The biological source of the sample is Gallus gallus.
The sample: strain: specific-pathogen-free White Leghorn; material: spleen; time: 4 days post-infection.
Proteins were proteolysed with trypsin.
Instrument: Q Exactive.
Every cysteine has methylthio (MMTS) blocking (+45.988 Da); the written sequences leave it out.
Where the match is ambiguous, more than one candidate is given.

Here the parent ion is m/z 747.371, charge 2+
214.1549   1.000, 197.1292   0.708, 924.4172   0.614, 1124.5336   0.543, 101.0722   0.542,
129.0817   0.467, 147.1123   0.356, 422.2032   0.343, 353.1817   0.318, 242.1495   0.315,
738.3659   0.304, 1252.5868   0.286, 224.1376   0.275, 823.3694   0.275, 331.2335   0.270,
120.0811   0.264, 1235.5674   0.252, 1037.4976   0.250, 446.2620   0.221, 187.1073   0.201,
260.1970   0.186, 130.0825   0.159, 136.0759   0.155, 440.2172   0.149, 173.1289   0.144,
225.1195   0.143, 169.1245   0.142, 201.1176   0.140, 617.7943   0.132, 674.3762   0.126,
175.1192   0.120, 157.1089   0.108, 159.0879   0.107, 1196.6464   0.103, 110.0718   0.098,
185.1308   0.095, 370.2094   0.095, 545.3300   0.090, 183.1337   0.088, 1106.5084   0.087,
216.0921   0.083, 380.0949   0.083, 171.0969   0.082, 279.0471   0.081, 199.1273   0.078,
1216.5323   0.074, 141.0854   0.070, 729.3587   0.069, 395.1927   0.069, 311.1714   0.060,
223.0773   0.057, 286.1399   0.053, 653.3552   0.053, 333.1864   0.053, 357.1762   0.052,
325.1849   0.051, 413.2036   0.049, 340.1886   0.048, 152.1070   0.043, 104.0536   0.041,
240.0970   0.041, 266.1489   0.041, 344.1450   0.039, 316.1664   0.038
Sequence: QIQSLTCEVDALK [99%]
Modified residues: only the fixed ones
Backbone bonds with an ion: 11 of 12
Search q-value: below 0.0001
Residues whose order the peaks leave open: Q1-I2
Assignments: 147.1123 y1; 260.1970 y2; 331.2335 y3; 446.2620 y4; 545.3300 y5; 674.3762 y6; 823.3694 y7; 924.4172 y8; 1037.4976 y9; 1124.5336 y10; 1252.5868 y11; 242.1495 b2; 370.2094 b3; 1235.5674 y11-NH3; 617.7943 y11-H2O++; 224.1376 b2-H2O; 353.1817 b3-NH3; 440.2172 b4-NH3; 653.3552 b6-H2O; 1216.5323 b11-H2O; 101.0722 a1; 214.1549 a2; 738.3659 precursor-H2O++; 279.0471 internal CE; 286.1399 internal VDA; 344.1450 internal EVD; 380.0949 internal TCE